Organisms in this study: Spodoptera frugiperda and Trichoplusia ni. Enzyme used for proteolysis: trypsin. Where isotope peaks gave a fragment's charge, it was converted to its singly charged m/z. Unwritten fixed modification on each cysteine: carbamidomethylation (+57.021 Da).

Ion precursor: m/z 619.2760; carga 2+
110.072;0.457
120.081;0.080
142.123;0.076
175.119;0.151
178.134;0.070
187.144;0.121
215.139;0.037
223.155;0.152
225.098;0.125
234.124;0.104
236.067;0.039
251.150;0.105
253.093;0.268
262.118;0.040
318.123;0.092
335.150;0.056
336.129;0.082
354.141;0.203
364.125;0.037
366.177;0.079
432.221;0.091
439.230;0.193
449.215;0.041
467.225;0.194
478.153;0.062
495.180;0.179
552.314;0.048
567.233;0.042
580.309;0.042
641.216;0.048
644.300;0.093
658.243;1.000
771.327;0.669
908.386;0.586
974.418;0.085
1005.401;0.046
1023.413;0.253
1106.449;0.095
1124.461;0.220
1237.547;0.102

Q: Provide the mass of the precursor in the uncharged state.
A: Mass (neutral) 1236.537 Da, computed as (m/z − 1.00728) × 2.

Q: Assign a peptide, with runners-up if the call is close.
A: ITDHIYCCR (99%)

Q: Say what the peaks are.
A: immonium H 110.072, y1 175.119, a2 187.144, b2 215.139, internal HI-CO 223.155, internal DH-CO 225.098, internal HI 251.150, internal DH 253.093, y2-NH3 318.123, y2 335.150, internal TDH-H2O 336.129, internal TDH 354.141, internal DHI 366.177, a4 439.230, b4-H2O 449.215, b4 467.225, y3-NH3 478.153, y3 495.180, a5 552.314, b5 580.309, y4-NH3 641.216, y4 658.243, y5 771.327, y6 908.386, y7-H2O 1005.401, y7 1023.413, y8-H2O 1106.449, y8 1124.461, precursor 1237.547

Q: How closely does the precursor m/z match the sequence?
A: The mass error is -0.4 ppm, as the calculated m/z is 619.2763.

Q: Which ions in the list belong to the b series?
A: b2, b4 and b5.

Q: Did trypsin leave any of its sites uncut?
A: Zero.